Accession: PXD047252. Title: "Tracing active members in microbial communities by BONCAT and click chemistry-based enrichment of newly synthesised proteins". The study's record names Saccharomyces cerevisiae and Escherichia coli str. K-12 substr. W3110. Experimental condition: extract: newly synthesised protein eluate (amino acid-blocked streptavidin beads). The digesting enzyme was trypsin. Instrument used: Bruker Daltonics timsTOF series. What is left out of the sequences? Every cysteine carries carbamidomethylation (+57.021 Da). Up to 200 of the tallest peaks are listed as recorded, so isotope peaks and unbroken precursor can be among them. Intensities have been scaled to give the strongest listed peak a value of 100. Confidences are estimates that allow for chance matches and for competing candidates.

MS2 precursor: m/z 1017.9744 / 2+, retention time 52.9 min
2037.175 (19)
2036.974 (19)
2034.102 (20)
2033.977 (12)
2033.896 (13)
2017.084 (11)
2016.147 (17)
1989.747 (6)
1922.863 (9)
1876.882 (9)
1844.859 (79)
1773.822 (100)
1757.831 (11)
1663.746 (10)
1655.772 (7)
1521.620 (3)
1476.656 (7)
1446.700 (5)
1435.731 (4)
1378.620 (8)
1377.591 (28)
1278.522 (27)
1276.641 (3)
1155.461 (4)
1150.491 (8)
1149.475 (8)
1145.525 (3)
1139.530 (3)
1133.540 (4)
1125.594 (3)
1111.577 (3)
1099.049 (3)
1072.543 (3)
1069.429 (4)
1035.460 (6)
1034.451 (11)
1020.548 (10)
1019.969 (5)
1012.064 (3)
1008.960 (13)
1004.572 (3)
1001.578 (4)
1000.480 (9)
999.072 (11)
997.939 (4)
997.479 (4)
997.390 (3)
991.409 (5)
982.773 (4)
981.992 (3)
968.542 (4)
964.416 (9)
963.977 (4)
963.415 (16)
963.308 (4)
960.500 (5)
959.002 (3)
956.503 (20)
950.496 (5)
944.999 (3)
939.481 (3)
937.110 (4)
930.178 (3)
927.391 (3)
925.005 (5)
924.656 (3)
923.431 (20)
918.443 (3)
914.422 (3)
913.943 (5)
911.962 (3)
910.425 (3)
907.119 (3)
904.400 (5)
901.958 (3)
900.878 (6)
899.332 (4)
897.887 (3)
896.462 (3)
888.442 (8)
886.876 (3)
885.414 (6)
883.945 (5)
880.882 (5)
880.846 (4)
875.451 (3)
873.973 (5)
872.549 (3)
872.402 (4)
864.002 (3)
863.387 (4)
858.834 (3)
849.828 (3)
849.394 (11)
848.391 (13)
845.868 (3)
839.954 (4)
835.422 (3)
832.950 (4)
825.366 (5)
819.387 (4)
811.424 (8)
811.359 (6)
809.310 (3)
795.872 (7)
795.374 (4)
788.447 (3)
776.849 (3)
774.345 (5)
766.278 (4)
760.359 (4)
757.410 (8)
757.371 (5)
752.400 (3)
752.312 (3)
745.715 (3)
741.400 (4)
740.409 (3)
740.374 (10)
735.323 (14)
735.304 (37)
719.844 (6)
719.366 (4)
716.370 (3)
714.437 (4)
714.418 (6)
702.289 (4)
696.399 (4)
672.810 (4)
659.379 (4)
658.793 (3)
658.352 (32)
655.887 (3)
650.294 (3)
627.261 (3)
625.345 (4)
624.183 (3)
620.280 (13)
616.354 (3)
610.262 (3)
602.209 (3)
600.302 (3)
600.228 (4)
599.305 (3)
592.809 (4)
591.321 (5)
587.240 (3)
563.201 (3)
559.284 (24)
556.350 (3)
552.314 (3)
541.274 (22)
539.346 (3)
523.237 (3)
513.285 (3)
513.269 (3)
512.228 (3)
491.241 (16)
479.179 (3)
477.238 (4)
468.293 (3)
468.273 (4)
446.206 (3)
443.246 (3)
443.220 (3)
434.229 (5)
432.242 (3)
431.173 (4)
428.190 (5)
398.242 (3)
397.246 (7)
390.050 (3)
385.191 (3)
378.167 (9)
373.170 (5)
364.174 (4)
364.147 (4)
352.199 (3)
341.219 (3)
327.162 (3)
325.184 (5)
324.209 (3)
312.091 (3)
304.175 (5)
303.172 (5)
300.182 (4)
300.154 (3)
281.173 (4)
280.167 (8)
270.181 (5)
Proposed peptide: [+43.0058]-FAPSLVVEDADIDEGMQR
Match confidence: 90%
PTMs: carbamylation on the N-terminus | Molecular formula: C86H135N23O32S | Precursor mass error: -1.1 ppm | Bonds covered: 14 of 17 | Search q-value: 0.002 | From protein: Acetylornithine/succinyldiaminopimelate aminotransferase (argD, Q8X4S6) | Location: 378-395 | Order not shown by the fragments: P3-S4, G15-M16, Q17-R18
Fragment assignments:
internal-ADI	300.154
y(2)	303.172
b(4)-H2O	428.190
b(4)	446.206
y(4)	491.241
b(5)-H2O	541.274
b(5)	559.284
y(5)	620.280
b(6)	658.352
y(6)	735.304
y(14)++	795.374
y(14)++ isotope	795.872
y(7)	848.391
y(7) isotope	849.394
y(17)-NH3++	914.422
y(8)	963.415
y(8) isotope	964.416
parent-H2O++	1008.960
y(9)	1034.451
y(9) isotope	1035.460
y(10)	1149.475
y(11)	1278.522
y(12)	1377.591
y(13)	1476.656
y(16)	1773.822
y(17)	1844.859